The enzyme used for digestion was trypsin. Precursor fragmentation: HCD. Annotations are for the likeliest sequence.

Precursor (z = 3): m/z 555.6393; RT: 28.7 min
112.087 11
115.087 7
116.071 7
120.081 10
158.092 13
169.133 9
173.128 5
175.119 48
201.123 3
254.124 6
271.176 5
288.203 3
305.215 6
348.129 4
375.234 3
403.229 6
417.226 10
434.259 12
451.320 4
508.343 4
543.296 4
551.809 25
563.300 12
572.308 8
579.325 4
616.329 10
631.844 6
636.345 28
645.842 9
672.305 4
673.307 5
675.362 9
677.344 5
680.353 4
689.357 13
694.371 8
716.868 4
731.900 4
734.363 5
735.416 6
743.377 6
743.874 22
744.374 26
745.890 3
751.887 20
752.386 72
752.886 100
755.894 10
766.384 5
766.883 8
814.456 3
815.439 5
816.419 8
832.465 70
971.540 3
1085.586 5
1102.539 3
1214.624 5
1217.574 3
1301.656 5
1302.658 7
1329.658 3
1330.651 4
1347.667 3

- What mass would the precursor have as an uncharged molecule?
  Using (m/z − 1.00728) × 3, the mass is 1663.896 Da.

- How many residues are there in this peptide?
  The peptide has 12 residues.

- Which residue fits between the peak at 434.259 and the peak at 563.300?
  A difference of 129.041 is observed; it matches glutamate (E), residue mass 129.043.

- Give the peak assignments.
  175.119 y1; 288.203 y2; 375.234 y3; 579.325 y5; 636.345 y6; 735.416 y7; 832.465 y8; 551.809 y10++; 616.329 y11++; 434.259 b1; 563.300 b2; 677.344 b3; 417.226 b4++; 572.308 b8++; 645.842 b9++; 689.357 b10++; 745.890 b11++; 158.092 y1-NH3; 271.176 y2-NH3; 814.456 y8-H2O; 971.540 y9-NH3; 1085.586 y10-NH3; 543.296 y10-NH3++; 1214.624 y11-NH3; 815.439 b4-H2O; 816.419 b4-NH3; 680.353 b10-H2O++; 173.128 internal SL-CO; 201.123 internal SL; 112.087 imm. R-NH3; 120.081 imm. F; 305.215 cleaved tag

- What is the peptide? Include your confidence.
  1. (tmtpro)-EENRPVGGFSLR (very high, 99%)

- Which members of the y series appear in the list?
  y1, y2, y3, y5, y6, y7, y8, y10 and y11.

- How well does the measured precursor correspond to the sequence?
  Error in ppm: -0.4 (calculated m/z 555.6395).

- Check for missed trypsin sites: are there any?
  Count: 0.